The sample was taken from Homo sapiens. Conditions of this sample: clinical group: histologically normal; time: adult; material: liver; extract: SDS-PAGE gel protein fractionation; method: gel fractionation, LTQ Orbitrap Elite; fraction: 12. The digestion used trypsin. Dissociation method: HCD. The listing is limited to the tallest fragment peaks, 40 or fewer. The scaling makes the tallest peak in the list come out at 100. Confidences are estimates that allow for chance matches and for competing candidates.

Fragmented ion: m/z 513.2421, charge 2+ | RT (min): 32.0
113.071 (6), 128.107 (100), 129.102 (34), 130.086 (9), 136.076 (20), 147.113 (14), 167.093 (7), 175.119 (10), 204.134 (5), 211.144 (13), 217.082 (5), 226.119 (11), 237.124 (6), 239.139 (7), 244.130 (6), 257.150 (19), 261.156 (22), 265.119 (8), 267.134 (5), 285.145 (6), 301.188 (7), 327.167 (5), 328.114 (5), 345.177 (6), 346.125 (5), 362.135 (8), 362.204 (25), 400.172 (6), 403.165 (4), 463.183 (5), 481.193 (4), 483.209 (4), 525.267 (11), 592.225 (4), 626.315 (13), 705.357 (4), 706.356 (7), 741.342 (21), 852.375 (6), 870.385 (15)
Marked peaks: 147.113 = y_1 +K, 261.156 = y_2 +N, 362.204 = y_3 +T, 525.267 = y_4 +Y, 626.315 = y_5 +T, 741.342 = y_6 +D, 870.385 = y_7 +E, 285.145 = b_2 +(ac)-LE, 400.172 = b_3 +D, 129.102 = y_1-H2O, 130.086 = y_1-NH3, 244.130 = y_2-NH3, 345.177 = y_3-NH3, 852.375 = y_7-H2O, 267.134 = b_2-H2O, 483.209 = b_4-H2O, 128.107 = a_1, 257.150 = a_2, 217.082 = internal DT, 237.124 = internal TY-CO, 265.119 = internal TY, 328.114 = internal EDT-H2O, 346.125 = internal EDT, 481.193 = internal DTYT, 136.076 = Y immonium
Call: (ac)-LEDTYTNK (99%)
PTMs: acetylation on the N-terminus; Chemical formula: C44H68N10O18; Precursor error: -1.6 ppm; Bond coverage: 7 of 7; Species: Homo sapiens; Stretches of unproven order: none